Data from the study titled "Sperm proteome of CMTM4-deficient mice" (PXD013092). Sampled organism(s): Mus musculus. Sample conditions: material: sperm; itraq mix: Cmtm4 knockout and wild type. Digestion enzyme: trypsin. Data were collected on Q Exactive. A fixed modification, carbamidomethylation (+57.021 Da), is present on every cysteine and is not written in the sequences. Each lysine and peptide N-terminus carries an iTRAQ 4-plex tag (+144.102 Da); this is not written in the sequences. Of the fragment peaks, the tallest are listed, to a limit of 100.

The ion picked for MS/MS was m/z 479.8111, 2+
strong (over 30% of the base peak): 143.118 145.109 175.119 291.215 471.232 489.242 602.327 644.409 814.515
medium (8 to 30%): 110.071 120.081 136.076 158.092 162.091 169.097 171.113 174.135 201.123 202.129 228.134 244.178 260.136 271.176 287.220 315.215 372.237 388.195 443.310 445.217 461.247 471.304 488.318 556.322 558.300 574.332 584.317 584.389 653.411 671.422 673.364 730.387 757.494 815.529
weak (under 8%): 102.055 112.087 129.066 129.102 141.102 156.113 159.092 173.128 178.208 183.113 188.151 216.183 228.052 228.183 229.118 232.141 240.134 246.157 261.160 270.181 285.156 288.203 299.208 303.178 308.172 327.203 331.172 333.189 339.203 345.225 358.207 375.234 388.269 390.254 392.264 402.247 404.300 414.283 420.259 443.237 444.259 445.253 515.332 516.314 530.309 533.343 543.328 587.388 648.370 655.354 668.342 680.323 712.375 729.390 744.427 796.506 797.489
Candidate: GIGVLSIR
How sure: 0.99
Modifications: only the fixed ones
Matched intensity: 28%
Backbone bonds with an ion: 7 of 7
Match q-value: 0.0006
Source protein: Coiled-coil domain-containing protein 81 (Ccdc81, Q9D5W4)
Residues: 150-157
Taxon: Mus musculus
Measured neutral mass: 957.608 Da
Order taken from the database: none
Ions assigned:
175.119	y1
644.409	y6
145.109	tag ion
471.304	b4
202.129	b1
757.494	y7
372.237	b3
653.411	b6-H2O
287.220	a2
584.389	b5
174.135	a1
158.092	y1-NH3
488.318	y4
671.422	b6
271.176	y2-NH3
315.215	b2
443.310	a4
358.207	y3-NH3
375.234	y3
587.388	y5
288.203	y2
270.181	int IGV
112.087	imm(R-NH3)